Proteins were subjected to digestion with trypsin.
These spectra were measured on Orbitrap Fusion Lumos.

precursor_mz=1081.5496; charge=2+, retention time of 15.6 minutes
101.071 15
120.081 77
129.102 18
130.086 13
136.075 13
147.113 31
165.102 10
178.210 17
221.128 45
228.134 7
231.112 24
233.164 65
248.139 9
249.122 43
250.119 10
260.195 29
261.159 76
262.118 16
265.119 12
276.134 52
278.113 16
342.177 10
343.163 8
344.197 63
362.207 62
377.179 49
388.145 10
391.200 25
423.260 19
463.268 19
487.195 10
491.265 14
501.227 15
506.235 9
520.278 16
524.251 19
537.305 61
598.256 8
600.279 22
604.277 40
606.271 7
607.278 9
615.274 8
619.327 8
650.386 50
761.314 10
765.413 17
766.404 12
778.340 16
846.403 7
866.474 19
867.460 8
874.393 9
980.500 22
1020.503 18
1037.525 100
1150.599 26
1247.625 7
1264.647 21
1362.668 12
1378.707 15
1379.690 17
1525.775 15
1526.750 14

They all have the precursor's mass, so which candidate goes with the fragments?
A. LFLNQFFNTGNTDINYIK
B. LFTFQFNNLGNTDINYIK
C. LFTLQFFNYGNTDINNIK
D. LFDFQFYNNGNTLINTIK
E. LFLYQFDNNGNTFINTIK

LFTFQFNNLGNTDINYIK, listed as B. Matched b and y ions per candidate: 10 for A, 15 for B, 4 for C, 3 for D and 4 for E.

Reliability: 99%
Labelled peaks:
* 101.071 = imm(Q)
* 120.081 = imm(F)
* 129.102 = y1-H2O
* 130.086 = y1-NH3
* 136.075 = imm(Y)
* 147.113 = y1
* 221.128 = int. FT-CO
* 228.134 = int. NL
* 231.112 = int. FT-H2O
* 233.164 = a2
* 248.139 = int. FQ-CO
* 249.122 = int. FT
* 250.119 = int. NY-CO
* 260.195 = y2
* 261.159 = b2
* 262.118 = int. FN
* 276.134 = int. FQ
* 278.113 = int. NY
* 342.177 = int. NNL
* 343.163 = int. DIN
* 344.197 = b3-H2O
* 362.207 = b3
* 377.179 = int. TFQ
* 388.145 = int. GNTD
* 391.200 = int. INY
* 423.260 = y3
* 491.265 = b4-H2O
* 520.278 = y4-NH3
* 524.251 = int. FTFQ
* 537.305 = y4
* 619.327 = b5-H2O
* 650.386 = y5
* 765.413 = y6
* 766.404 = b6-H2O
* 866.474 = y7
* 980.500 = y8
* 1020.503 = y9-NH3
* 1037.525 = y9
* 1150.599 = y10
* 1247.625 = y11-NH3
* 1264.647 = y11
* 1378.707 = y12
* 1379.690 = b12-H2O
* 1525.775 = y13